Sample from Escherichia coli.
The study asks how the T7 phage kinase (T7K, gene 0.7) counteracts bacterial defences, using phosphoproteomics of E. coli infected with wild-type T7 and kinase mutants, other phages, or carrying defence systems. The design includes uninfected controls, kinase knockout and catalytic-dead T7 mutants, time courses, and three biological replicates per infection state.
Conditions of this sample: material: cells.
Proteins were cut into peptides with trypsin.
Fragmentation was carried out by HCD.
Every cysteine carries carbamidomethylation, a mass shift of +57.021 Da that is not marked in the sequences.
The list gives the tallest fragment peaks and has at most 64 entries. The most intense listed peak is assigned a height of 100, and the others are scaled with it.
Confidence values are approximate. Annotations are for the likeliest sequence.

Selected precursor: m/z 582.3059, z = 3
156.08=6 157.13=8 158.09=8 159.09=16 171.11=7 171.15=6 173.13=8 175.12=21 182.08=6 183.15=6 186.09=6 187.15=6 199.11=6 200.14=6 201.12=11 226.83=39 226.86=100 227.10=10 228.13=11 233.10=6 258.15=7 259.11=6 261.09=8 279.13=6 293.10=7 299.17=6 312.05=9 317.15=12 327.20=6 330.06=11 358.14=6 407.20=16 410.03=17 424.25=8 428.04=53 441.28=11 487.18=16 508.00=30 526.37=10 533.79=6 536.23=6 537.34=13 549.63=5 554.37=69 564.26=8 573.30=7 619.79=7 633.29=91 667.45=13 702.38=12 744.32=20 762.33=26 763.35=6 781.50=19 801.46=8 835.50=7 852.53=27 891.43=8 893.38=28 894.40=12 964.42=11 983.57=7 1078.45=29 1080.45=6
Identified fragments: 407.20 y3 +MEK, 536.23 y4 +E, 633.29 y5 +P, 317.15 y5++, 762.33 y6 +E, 893.38 y7 +M, 964.42 y8 +A, 1078.45 y9 +N, 441.28 b4, 554.37 b5 +I, 667.45 b6 +I, 781.50 b7 +N, 852.53 b8 +A, 983.57 b9 +M, 258.15 y2-H2O, 744.32 y6-H2O, 424.25 b4-NH3, 537.34 b5-NH3, 835.50 b8-NH3, 526.37 a5, 158.09 internal NA-CO, 186.09 internal NA, 199.11 internal EP-CO, 200.14 internal NI-CO, 227.10 internal EP, 228.13 internal NI, 233.10 internal ME-CO, 261.09 internal ME, 299.17 internal INA, 327.20 internal VNI, 358.14 internal MEP, 487.18 internal MEPE
Proposed sequence: KVVNIINAMEPEMEK (very high, 99%)
Molecular formula: C75H129N19O24S2
Monoisotopic mass: 1743.8899 Da
Precursor error: +3.4 ppm
Explained intensity: 53%
From protein: Protein translocase subunit SecA (secA, Q8X996)
Protein positions: 23-37
Residues the ladder does not order: K1-N4, M13-K15